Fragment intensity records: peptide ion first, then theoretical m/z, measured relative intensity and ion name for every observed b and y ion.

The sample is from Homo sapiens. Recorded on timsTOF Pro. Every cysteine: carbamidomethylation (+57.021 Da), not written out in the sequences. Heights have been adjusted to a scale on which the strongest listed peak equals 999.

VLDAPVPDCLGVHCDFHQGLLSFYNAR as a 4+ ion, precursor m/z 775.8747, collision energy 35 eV
#1 213.160 [760] "b2"
#2 328.187 [999] "b3"
#3 360.199 [606] "y3"
#4 399.224 [367] "b4"
#5 496.277 [538] "b5"
#6 523.262 [478] "y4"
#7 653.339 [743] "y11²⁺"
#8 670.331 [461] "y5"
#9 726.873 [529] "y12²⁺"
#10 757.363 [359] "y6"
#11 824.877 [427] "b15²⁺"
#12 870.447 [341] "y7"
#13 932.931 [393] "y15²⁺"
#14 982.465 [94] "y16²⁺"
#15 983.531 [452] "y8"
#16 1010.976 [290] "y17²⁺"
#17 1040.552 [760] "y9"
#18 1067.518 [384] "y18²⁺"
#19 1147.533 [367] "y19²⁺"
#20 1205.047 [316] "y20²⁺"
#21 1216.080 [359] "b22²⁺"
#22 1253.573 [487] "y21²⁺"
#23 1303.107 [470] "y22²⁺"
#24 1351.634 [120] "y23²⁺"
#25 1452.738 [307] "y12"

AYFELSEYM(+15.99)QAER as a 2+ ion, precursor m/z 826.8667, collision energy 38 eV
#1 235.108 [269] "b2"
#2 304.162 [122] "y2"
#3 375.199 [383] "y3"
#4 382.176 [114] "b3"
#5 503.257 [232] "y4"
#6 511.219 [999] "b4"
#7 624.303 [175] "b5"
#8 650.293 [404] "y5"
#9 711.335 [216] "b6"
#10 813.356 [718] "y6"
#11 942.399 [290] "y7"
#12 1029.431 [298] "y8"
#13 1142.515 [245] "y9"
#14 1150.476 [318] "b9"
#15 1271.557 [45] "y10"
#16 1418.626 [208] "y11"

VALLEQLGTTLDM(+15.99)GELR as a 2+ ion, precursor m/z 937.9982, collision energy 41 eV
#1 284.197 [395] "b3"
#2 288.203 [286] "y2"
#3 397.281 [477] "b4"
#4 417.246 [259] "y3"
#5 474.267 [431] "y4"
#6 526.324 [636] "b5"
#7 621.302 [168] "y5"
#8 654.382 [999] "b6"
#9 736.329 [318] "y6"
#10 767.466 [599] "b7"
#11 824.488 [513] "b8"
#12 849.413 [386] "y7"
#13 925.535 [268] "b9"
#14 950.461 [422] "y8"
#15 1051.509 [263] "y9"
#16 1108.530 [572] "y10"
#17 1139.667 [164] "b11"
#18 1221.614 [254] "y11"
#19 1349.673 [159] "y12"
#20 1401.729 [213] "b13"
#21 1478.716 [218] "y13"

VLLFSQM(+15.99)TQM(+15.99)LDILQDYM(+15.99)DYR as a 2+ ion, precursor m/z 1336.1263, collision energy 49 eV
#1 326.244 [477] "b3"
#2 338.182 [500] "y2"
#3 453.209 [999] "y3"
#4 473.312 [511] "b4"
#5 560.344 [655] "b5"
#6 600.245 [455] "y4"
#7 688.403 [744] "b6"
#8 763.308 [644] "y5"
#9 835.438 [488] "b7"
#10 878.335 [988] "y6"
#11 936.486 [611] "b8"
#12 1006.393 [577] "y7"
#13 1064.545 [278] "b9"
#14 1119.478 [555] "y8"
#15 1211.580 [111] "b10"
#16 1232.562 [677] "y9"
#17 1324.664 [400] "b11"
#18 1347.589 [233] "y10"
#19 1460.673 [788] "y11"
#20 1552.775 [366] "b13"

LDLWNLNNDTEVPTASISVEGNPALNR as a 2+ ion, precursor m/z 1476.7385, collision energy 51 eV
#1 289.162 [758] "y2"
#2 402.246 [878] "y3"
#3 528.282 [779] "b4"
#4 570.336 [999] "y5"
#5 642.325 [768] "b5"
#6 684.379 [230] "y6"
#7 741.400 [670] "y7"
#8 755.409 [615] "b6"
#9 869.452 [132] "b7"
#10 870.443 [714] "y8"
#11 969.511 [296] "y9"
#12 983.495 [505] "b8"
#13 1056.543 [428] "y10"
#14 1098.521 [274] "b9"
#15 1169.627 [307] "y11"
#16 1199.569 [110] "b10"
#17 1256.659 [461] "y12"
#18 1327.696 [285] "y13"
#19 1328.612 [241] "b11"
#20 1427.680 [428] "b12"
#21 1525.797 [648] "y15"
#22 1624.865 [384] "y16"
#23 1696.818 [417] "b15"

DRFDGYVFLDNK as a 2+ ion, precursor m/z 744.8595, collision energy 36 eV
#1 261.156 [999] "y2"
#2 272.135 [98] "b2"
#3 376.183 [336] "y3"
#4 419.204 [401] "b3"
#5 489.267 [318] "y4"
#6 534.231 [471] "b4"
#7 591.252 [331] "b5"
#8 636.335 [710] "y5"
#9 735.404 [98] "y6"
#10 754.315 [369] "b6"
#11 853.384 [546] "b7"
#12 955.488 [98] "y8"
#13 1000.452 [336] "b8"
#14 1070.515 [61] "y9"
#15 1113.536 [345] "b9"
#16 1217.584 [126] "y10"
#17 1228.563 [285] "b10"

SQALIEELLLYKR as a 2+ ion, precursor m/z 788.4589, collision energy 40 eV
#1 287.135 [999] "b3"
#2 400.219 [472] "b4"
#3 466.277 [61] "y3"
#4 579.361 [285] "y4"
#5 642.346 [285] "b6"
#6 692.445 [424] "y5"
#7 805.529 [151] "y6"
#8 934.572 [315] "y7"
#9 997.556 [164] "b9"
#10 1063.615 [285] "y8"
#11 1176.699 [266] "y9"
#12 1360.820 [188] "y11"

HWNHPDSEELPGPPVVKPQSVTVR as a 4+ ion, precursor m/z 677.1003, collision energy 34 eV
#1 324.146 [224] "b2"
#2 375.235 [81] "y3"
#3 393.727 [357] "y7²⁺"
#4 394.167 [516] "b6²⁺"
#5 437.683 [399] "b7²⁺"
#6 438.188 [240] "b3"
#7 457.775 [389] "y8²⁺"
#8 474.303 [114] "y4"
#9 502.204 [331] "b8²⁺"
#10 507.309 [204] "y9²⁺"
#11 561.336 [188] "y5"
#12 566.726 [999] "b9²⁺"
#13 575.247 [477] "b4"
#14 605.369 [224] "y11²⁺"
#15 623.268 [169] "b10²⁺"
#16 653.896 [276] "y12²⁺"
#17 671.794 [240] "b11²⁺"
#18 672.300 [152] "b5"
#19 682.406 [214] "y13²⁺"
#20 689.394 [240] "y6"
#21 700.305 [256] "b12²⁺"
#22 730.933 [636] "y14²⁺"
#23 748.831 [201] "b13²⁺"
#24 786.447 [578] "y7"
#25 787.327 [214] "b6"
#26 787.475 [214] "y15²⁺"
#27 851.996 [211] "y16²⁺"
#28 896.426 [81] "b16²⁺"
#29 914.542 [162] "y8"
#30 916.517 [94] "y17²⁺"
#31 960.033 [152] "y18²⁺"
#32 1003.402 [42] "b8"
#33 1013.610 [185] "y9"
#34 1017.547 [146] "y19²⁺"
#35 1112.679 [263] "y10"
#36 1132.444 [234] "b9"
#37 1209.731 [104] "y11"
#38 1245.528 [91] "b10"
#39 1306.784 [175] "y12"
#40 1399.603 [32] "b12"

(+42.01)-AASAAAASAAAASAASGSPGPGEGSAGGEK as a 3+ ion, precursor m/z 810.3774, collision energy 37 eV
#1 231.121 [342] "y5²⁺"
#2 272.124 [202] "b3"
#3 303.148 [205] "y7²⁺"
#4 333.177 [221] "y3"
#5 343.161 [498] "b4"
#6 390.198 [274] "y4"
#7 396.180 [174] "y9²⁺"
#8 414.198 [999] "b5"
#9 444.707 [286] "y10²⁺"
#10 461.235 [249] "y5"
#11 473.217 [320] "y11²⁺"
#12 485.235 [797] "b6"
#13 521.744 [816] "y12²⁺"
#14 548.267 [215] "y6"
#15 556.273 [850] "b7"
#16 565.260 [280] "y13²⁺"
#17 593.770 [274] "y14²⁺"
#18 605.289 [286] "y7"
#19 643.305 [352] "b8"
#20 672.805 [171] "y16²⁺"
#21 714.342 [68] "b9"
#22 734.332 [78] "y8"
#23 751.840 [318] "y18²⁺"
#24 785.379 [389] "b10"
#25 787.358 [277] "y19²⁺"
#26 791.353 [230] "y9"
#27 822.877 [140] "y20²⁺"
#28 856.416 [184] "b11"
#29 858.395 [121] "y21²⁺"
#30 888.406 [401] "y10"
#31 927.453 [196] "b12"
#32 937.430 [162] "y23²⁺"
#33 945.427 [212] "y11"
#34 972.948 [78] "y24²⁺"
#35 1008.467 [233] "y25²⁺"
#36 1014.485 [90] "b13"
#37 1042.480 [647] "y12"
#38 1043.985 [299] "y26²⁺"
#39 1079.504 [143] "y27²⁺"
#40 1085.522 [34] "b14"
#41 1129.512 [65] "y13"
#42 1156.559 [93] "b15"
#43 1186.533 [112] "y14"
#44 1273.566 [349] "y15"
#45 1344.603 [137] "y16"
#46 1415.640 [121] "y17"
#47 1502.672 [34] "y18"
#48 1644.746 [87] "y20"

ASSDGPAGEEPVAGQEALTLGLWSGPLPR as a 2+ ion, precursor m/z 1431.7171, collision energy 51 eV
#1 539.330 [999] "y5"
#2 626.362 [902] "y6"
#3 812.441 [985] "y7"
#4 901.353 [652] "b10"
#5 982.547 [319] "y9"
#6 1095.631 [680] "y10"
#7 1196.679 [805] "y11"

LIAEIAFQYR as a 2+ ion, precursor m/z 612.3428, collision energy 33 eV
#1 227.175 [159] "b2"
#2 298.213 [142] "b3"
#3 338.182 [174] "y2"
#4 427.255 [452] "b4"
#5 466.241 [285] "y3"
#6 540.339 [159] "b5"
#7 611.376 [68] "b6"
#8 613.309 [288] "y4"
#9 684.346 [999] "y5"
#10 758.445 [125] "b7"
#11 797.430 [248] "y6"
#12 926.473 [140] "y7"
#13 997.510 [757] "y8"
#14 1110.594 [145] "y9"

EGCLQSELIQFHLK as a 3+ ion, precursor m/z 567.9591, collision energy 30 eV
#1 260.197 [271] "y2"
#2 347.102 [271] "b3"
#3 393.237 [333] "y6²⁺"
#4 397.256 [518] "y3"
#5 449.779 [193] "y7²⁺"
#6 460.186 [267] "b4"
#7 544.324 [999] "y4"
#8 557.816 [333] "y9²⁺"
#9 588.245 [226] "b5"
#10 621.846 [325] "y10²⁺"
#11 672.383 [987] "y5"
#12 675.277 [103] "b6"
#13 778.382 [164] "b13²⁺"
#14 785.467 [197] "y6"
#15 804.319 [251] "b7"
#16 898.551 [210] "y7"
#17 917.403 [197] "b8"
#18 1027.594 [111] "y8"
#19 1114.625 [103] "y9"

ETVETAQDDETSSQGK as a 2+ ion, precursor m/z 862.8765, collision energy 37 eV
#1 204.134 [203] "y2"
#2 231.098 [615] "b2"
#3 330.166 [333] "b3"
#4 419.225 [680] "y4"
#5 459.209 [319] "b4"
#6 506.257 [999] "y5"
#7 560.256 [268] "b5"
#8 607.305 [507] "y6"
#9 631.293 [362] "b6"
#10 736.347 [492] "y7"
#11 759.352 [384] "b7"
#12 851.374 [174] "y8"
#13 874.379 [188] "b8"
#14 966.401 [470] "y9"
#15 989.406 [528] "b9"
#16 1094.460 [420] "y10"
#17 1165.497 [72] "y11"
#18 1266.544 [297] "y12"
#19 1395.587 [340] "y13"
#20 1521.619 [282] "b14"